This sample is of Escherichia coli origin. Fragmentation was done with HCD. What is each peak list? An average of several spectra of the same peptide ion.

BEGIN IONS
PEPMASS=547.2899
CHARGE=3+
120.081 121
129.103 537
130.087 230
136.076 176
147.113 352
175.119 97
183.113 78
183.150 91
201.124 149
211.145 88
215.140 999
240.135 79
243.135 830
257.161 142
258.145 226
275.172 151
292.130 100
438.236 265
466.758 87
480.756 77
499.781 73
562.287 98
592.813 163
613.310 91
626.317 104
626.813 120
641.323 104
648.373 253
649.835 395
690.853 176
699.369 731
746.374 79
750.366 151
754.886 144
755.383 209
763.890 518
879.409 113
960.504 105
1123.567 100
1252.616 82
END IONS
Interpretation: IEVNGEGRHPLYQK (almost certain, 99%)
Elemental formula: C72H114N22O22
Monoisotopic mass: 1638.8478 Da
Explained intensity: 80%
Protein match: Thioredoxin/glutathione peroxidase BtuE (btuE, P06610)
Order not shown by the fragments: G5-E6, G7-H9, P10-L11
Peak identities: 129.10 is y1-H2O | 130.09 is y1-NH3 | 136.08 is imm. Y | 147.11 is y1 | 183.15 is internal-PL-CO | 211.15 is internal-PL | 215.14 is a2 | 243.14 is b2 | 257.16 is y2-H2O | 258.15 is y2-NH3 | 275.17 is y2 | 292.13 is internal-YQ | 438.24 is y3 | 499.78 is y8++ | 592.81 is y10++ | 641.32 is y11-NH3++ | 648.37 is y5 | 649.84 is y11++ | 690.85 is y12-NH3++ | 699.37 is y12++ | 754.89 is y13-H2O++ | 755.38 is y13-NH3++ | 763.89 is y13++